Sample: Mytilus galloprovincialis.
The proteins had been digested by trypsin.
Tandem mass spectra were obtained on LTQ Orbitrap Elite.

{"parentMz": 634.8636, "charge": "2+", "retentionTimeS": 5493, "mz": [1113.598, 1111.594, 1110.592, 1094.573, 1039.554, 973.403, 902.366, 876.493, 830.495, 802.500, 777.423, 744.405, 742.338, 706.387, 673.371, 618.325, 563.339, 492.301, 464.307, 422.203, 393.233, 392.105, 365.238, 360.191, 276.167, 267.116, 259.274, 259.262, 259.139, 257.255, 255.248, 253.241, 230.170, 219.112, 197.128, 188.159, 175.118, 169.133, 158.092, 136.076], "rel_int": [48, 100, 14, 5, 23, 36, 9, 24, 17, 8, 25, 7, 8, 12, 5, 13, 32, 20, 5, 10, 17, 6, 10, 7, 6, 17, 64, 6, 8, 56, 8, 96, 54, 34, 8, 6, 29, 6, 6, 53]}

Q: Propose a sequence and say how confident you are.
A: (tmt)-YVAAPVYTR (prob. 0.99)

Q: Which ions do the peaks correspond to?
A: y1 175.118 | y2 276.167 | y6 706.387 | y7 777.423 | y8 876.493 | b1 393.233 | b2 492.301 | b3 563.339 | b6 830.495 | y1-NH3 158.092 | y2-NH3 259.139 | y3-NH3 422.203 | y5-NH3 618.325 | a1 365.238 | a2 464.307 | a6 802.500 | internal-PVY 360.191 | Imm-Y 136.076 | whole tag 230.170